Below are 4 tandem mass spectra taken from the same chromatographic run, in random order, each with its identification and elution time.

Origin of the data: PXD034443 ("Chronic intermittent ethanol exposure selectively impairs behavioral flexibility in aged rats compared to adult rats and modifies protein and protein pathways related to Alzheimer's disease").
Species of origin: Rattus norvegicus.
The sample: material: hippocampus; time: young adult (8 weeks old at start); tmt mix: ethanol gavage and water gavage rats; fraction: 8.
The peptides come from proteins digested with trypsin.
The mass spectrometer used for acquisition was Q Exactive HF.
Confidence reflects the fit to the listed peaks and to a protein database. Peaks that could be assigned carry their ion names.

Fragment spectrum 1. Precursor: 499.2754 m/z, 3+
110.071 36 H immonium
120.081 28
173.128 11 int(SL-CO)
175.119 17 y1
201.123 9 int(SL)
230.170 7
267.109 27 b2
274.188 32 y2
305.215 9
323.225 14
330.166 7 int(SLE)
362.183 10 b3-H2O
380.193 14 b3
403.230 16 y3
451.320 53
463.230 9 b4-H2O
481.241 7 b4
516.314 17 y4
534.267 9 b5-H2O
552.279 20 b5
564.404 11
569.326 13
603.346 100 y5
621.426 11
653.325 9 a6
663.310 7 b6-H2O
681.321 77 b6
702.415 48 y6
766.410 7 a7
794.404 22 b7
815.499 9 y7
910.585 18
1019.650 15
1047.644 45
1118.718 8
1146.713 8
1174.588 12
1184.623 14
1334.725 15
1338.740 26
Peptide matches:
- HEITAEIVSLEVR [high, 99%]
Recorded at 68.5 min

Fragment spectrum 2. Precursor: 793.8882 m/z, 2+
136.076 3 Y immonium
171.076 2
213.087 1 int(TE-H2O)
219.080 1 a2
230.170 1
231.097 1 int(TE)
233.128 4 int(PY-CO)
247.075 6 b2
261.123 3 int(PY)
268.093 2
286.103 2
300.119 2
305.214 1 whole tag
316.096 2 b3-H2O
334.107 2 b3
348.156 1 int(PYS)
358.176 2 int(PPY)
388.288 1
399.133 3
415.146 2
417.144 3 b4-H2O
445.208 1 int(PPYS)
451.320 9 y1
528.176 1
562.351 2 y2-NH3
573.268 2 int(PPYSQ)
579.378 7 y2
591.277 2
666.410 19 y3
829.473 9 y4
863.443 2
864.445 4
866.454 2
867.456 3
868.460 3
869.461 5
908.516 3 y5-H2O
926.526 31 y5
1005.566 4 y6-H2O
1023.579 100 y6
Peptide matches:
- MDSTEPPYSQK[+304.2071] [high, 99%]
Recorded at 41.7 min

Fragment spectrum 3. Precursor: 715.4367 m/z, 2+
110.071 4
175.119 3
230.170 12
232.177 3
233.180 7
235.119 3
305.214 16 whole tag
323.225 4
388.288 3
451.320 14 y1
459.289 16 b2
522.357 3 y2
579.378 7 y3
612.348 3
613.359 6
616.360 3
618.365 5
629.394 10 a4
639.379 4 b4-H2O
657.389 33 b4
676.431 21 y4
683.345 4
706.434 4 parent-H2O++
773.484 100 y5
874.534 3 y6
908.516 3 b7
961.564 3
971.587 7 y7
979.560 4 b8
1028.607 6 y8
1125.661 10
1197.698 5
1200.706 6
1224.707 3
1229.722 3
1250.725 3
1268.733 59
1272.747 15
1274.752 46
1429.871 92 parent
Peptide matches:
- [+304.2071]-PGPTPPGAK[+304.2071] [high, 99%]
Recorded at 46.4 min

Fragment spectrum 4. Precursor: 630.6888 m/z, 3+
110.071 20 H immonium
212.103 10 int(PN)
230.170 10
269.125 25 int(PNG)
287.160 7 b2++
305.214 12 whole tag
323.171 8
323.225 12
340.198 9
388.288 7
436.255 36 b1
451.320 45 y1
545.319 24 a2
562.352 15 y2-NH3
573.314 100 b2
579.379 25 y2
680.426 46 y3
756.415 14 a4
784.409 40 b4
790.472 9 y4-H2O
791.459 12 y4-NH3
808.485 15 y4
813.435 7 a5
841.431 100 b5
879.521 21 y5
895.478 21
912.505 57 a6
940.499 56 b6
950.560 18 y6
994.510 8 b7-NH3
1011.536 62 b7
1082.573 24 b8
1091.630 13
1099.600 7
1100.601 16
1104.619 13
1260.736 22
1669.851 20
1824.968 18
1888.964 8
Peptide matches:
- [+304.2071]-MHPNGVAAQTQK[+304.2071] [high, 99%]
Recorded at 36.9 min